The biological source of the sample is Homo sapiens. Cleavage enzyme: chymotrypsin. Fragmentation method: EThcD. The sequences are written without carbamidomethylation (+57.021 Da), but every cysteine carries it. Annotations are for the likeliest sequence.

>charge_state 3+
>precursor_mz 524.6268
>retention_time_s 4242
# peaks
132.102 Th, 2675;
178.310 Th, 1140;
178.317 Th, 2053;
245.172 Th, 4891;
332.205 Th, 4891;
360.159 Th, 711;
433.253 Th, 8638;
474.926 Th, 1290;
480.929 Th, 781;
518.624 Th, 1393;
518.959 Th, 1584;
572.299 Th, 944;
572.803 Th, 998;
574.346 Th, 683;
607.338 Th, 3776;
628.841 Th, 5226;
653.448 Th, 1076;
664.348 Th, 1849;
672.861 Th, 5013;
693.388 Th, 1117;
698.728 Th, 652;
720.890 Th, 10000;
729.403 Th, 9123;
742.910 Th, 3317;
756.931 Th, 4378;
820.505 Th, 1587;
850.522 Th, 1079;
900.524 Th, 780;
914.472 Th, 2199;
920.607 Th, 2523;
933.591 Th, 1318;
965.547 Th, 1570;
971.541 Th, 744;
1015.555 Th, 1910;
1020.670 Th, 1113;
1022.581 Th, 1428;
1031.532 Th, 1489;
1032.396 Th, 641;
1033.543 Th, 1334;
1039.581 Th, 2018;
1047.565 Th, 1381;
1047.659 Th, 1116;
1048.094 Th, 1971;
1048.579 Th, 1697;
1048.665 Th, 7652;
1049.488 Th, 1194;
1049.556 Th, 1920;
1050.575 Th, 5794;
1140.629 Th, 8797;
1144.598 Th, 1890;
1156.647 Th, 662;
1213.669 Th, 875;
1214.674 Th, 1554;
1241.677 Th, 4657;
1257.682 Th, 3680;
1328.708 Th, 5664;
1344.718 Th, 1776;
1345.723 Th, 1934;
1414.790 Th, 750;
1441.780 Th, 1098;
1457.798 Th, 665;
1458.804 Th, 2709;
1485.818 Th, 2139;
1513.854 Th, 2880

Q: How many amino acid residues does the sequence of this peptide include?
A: 14 amino acid residues.

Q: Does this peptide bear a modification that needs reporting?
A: Nope.

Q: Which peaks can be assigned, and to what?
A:
m/z 720.89: b13++
m/z 729.40: c13++
m/z 1140.63: z10
m/z 433.25: c4
m/z 1328.71: z12
m/z 672.86: y12++
m/z 245.17: c2
m/z 332.21: c3
m/z 1241.68: z11
m/z 742.91: z13++
m/z 132.10: y1
m/z 1485.82: z13+H
m/z 1345.72: y12 13C
m/z 1015.56: c9
m/z 1144.60: c10
m/z 664.35: b12++
m/z 1344.72: y12
m/z 518.96: p-H2O+++ 13C
m/z 518.62: p-H2O+++
m/z 572.80: c10++
m/z 900.52: c8
m/z 574.35: y5
m/z 1457.80: c13
m/z 1156.65: y10

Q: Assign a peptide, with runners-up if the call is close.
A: ARSTKEIPDEISIL
Reliability: very high

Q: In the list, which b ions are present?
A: b12 and b13.

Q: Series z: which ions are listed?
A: z10, z11, z12 and z13.

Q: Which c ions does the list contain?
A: c2, c3, c4, c8, c9, c10 and c13.

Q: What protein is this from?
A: Pigment epithelium-derived factor (SERPINF1, P36955), residues 193 to 206.